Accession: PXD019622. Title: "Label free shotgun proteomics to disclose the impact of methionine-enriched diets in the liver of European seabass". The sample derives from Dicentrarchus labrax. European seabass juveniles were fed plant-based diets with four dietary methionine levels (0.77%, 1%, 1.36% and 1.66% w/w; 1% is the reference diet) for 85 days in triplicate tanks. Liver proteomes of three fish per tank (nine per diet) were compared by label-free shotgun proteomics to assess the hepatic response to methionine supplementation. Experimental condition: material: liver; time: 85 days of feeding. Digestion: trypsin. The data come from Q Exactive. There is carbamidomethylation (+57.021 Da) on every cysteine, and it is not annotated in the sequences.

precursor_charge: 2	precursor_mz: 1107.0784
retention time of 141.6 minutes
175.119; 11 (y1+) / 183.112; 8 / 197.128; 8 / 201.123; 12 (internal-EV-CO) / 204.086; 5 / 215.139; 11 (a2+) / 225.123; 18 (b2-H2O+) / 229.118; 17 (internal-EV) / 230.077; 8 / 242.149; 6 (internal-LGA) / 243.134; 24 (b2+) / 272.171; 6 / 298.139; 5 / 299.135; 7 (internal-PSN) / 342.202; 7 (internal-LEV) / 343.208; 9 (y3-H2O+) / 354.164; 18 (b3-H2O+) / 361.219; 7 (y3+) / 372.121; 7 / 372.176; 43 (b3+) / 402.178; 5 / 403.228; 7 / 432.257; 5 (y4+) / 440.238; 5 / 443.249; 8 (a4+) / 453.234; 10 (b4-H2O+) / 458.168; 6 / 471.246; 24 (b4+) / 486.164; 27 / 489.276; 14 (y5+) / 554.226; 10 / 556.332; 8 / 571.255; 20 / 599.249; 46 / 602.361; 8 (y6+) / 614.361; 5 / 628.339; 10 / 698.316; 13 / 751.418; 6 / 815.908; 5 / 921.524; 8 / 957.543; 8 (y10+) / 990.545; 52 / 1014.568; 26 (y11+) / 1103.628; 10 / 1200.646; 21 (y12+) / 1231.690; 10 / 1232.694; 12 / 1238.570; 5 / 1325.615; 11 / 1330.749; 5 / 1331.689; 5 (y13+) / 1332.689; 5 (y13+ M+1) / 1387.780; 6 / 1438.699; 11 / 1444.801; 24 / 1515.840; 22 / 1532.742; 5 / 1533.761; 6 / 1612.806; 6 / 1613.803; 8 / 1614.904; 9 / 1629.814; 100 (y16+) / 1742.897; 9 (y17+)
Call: ELEVLPSNMWGGQGLLGASVR
Match confidence: low, 50%
Other candidates: ELEVIPSNMWGGQGLLGASVR (low, 50%)